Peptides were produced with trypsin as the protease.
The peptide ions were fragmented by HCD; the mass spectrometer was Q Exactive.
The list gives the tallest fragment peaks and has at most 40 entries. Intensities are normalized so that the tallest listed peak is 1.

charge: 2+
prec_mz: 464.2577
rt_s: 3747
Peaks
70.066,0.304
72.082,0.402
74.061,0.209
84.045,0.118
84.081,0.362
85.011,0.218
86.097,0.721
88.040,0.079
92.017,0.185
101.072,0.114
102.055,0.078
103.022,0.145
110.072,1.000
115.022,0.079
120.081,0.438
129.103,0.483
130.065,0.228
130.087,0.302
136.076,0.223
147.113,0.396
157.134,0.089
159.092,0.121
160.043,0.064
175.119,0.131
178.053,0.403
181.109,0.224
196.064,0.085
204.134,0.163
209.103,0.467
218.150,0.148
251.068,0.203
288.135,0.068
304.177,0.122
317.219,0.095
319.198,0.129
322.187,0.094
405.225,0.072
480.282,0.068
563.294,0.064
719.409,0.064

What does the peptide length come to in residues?
Length: 8 residues.

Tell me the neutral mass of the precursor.
926.501 Da [(m/z − 1.00728) × 2].

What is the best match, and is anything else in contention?
#1 HAITWTAK (confidence 0.99)

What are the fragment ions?
imm. T at 74.061 | imm. K-NH3 at 84.081 | imm. L/I at 86.097 | imm. H at 110.072 | y(1)-H2O+ at 129.103 | y(1)-NH3+ at 130.087 | y(1)+ at 147.113 | imm. W at 159.092 | a(2)+ at 181.109 | b(2)+ at 209.103 | y(2)+ at 218.150 | internal-TW at 288.135 | b(3)-H2O+ at 304.177 | y(3)+ at 319.198 | b(3)+ at 322.187 | b(4)-H2O+ at 405.225 | y(6)+ at 719.409

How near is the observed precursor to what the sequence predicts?
The calculated m/z comes out at 464.2560, for an error of +3.7 ppm.

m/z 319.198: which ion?
That peak, m/z 319.198, is y(3)+: the last 3 residues (TAK), charge 1+.

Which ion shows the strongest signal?
The signal at m/z 110.072 corresponds to imm. H, namely the immonium ion of histidine.